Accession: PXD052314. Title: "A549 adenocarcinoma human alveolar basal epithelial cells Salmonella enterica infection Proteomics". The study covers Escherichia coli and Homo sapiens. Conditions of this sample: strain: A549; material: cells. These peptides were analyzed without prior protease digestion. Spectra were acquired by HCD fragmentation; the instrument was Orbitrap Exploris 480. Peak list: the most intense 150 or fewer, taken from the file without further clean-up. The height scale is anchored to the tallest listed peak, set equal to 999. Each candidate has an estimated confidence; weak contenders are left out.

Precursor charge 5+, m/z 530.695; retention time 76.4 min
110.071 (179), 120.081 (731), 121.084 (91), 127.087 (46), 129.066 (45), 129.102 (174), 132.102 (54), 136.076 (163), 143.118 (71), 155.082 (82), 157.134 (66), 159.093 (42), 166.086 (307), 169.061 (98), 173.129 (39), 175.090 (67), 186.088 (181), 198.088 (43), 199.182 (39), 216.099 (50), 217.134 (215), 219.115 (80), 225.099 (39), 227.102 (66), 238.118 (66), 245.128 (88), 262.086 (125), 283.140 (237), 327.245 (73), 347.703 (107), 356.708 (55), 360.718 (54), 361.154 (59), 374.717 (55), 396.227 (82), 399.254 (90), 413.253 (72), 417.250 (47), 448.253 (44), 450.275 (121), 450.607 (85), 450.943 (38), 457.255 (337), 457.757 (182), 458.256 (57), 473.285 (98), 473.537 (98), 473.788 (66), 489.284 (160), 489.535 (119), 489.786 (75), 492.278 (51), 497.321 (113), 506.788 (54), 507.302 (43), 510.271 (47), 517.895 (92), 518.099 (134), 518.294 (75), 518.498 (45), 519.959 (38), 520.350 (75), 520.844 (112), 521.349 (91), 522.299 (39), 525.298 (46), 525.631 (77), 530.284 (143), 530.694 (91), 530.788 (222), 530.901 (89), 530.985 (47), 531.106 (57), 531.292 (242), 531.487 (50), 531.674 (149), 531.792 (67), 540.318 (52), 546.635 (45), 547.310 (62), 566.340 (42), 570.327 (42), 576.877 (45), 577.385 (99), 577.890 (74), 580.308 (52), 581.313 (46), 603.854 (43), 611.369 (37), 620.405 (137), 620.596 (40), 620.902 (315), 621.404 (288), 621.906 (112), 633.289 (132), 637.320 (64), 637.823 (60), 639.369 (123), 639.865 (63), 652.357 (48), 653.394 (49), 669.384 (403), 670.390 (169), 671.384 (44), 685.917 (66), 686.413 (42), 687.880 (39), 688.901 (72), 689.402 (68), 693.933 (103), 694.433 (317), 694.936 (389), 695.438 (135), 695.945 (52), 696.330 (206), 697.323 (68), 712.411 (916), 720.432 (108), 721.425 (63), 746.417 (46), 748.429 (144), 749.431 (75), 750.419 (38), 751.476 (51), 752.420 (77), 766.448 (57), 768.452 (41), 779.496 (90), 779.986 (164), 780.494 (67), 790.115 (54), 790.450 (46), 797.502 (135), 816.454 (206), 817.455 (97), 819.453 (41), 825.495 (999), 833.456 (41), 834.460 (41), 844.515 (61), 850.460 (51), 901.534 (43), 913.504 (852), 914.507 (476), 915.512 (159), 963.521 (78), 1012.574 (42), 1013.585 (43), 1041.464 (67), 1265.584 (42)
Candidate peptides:
1. PGQLNADLRKLAVNM[+15.9949]VPFPRLHF (confidence 99%)
Elemental formula: C121H193N35O30S
Calculated mass: 2648.4373 Da
Share of listed intensity explained: 37%
Bond coverage: 15 of 22
Assignments: 166.086: y(1); 669.384: y(5); 816.454: y(6); 913.504: y(7); 457.255: y(7)++; 1012.574: y(8); 506.788: y(8)++; 580.308: y(9)++; 155.082: b(2); 283.140: b(3); 396.227: b(4); 510.271: b(5); 696.330: b(7); 547.310: b(10)++; 603.854: b(11)++; 639.369: b(12)++; 688.901: b(13)++; 819.453: b(15)++; 546.635: b(15)+++; 652.357: y(5)-NH3; 834.460: y(14)-NH3++; 127.087: a(2); 517.895: precursor-CH4SO^5; 530.694: precursor^5; 361.154: VNM[+15.9949] internal; 611.369: PFPRL internal; 748.429: PFPRLH internal; 110.071: imm H; 120.081: imm F; 121.084: imm F 13C; 457.757: y(7)++ 13C; 458.256: y(7)++ 13C2; 518.099: precursor-CH4SO^5 13C; 518.294: precursor-CH4SO^5 13C2; 518.498: precursor-CH4SO^5 13C3; 639.865: b(12)++ 13C; 670.390: y(5) 13C; 689.402: b(13)++ 13C; 749.431: PFPRLH internal 13C; 817.455: y(6) 13C; 914.507: y(7) 13C; 915.512: y(7) 13C2; 1013.585: y(8) 13C